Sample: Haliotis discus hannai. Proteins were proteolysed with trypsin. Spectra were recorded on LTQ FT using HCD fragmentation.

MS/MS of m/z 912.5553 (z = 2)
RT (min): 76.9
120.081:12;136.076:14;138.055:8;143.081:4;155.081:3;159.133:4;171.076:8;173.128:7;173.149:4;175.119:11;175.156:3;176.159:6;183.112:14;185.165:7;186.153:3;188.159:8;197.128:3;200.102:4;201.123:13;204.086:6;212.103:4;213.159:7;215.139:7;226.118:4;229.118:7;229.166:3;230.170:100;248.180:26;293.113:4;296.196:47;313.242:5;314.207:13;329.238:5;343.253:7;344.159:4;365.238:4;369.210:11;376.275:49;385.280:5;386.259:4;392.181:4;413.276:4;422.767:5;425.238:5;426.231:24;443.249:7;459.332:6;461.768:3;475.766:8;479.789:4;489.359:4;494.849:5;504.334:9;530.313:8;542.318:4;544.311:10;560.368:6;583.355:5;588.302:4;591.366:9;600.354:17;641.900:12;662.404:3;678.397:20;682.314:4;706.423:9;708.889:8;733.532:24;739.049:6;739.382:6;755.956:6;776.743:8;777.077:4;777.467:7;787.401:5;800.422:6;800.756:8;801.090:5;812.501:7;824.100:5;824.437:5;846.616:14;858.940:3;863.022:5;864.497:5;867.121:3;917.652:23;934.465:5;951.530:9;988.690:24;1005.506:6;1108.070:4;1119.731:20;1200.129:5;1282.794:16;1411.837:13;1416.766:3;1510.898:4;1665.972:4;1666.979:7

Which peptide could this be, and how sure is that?
VTLVEYMAAIK[TMT6plex]K[TMT6plex]
Chance of being right: 0.99

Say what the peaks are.
376.275 -> y1 +K[TMT6plex] | 733.532 -> y2 +K[TMT6plex] | 846.616 -> y3 +I | 917.652 -> y4 +A | 988.690 -> y5 +A | 1119.731 -> y6 +M | 560.368 -> y6 2+ | 1282.794 -> y7 +Y | 641.900 -> y7 2+ | 1411.837 -> y8 +E | 706.423 -> y8 2+ | 1510.898 -> y9 +V | 755.956 -> y9 2+ | 812.501 -> y10 2+ +L | 863.022 -> y11 2+ +T | 201.123 -> b2 +VT | 314.207 -> b3 +L | 413.276 -> b4 +V | 542.318 -> b5 +E | 183.112 -> b2-H2O | 296.196 -> b3-H2O | 173.128 -> a2 | 385.280 -> a4 | 392.181 -> internal VEY | 443.249 -> internal TLVE | 136.076 -> Y immonium | 230.170 -> whole tag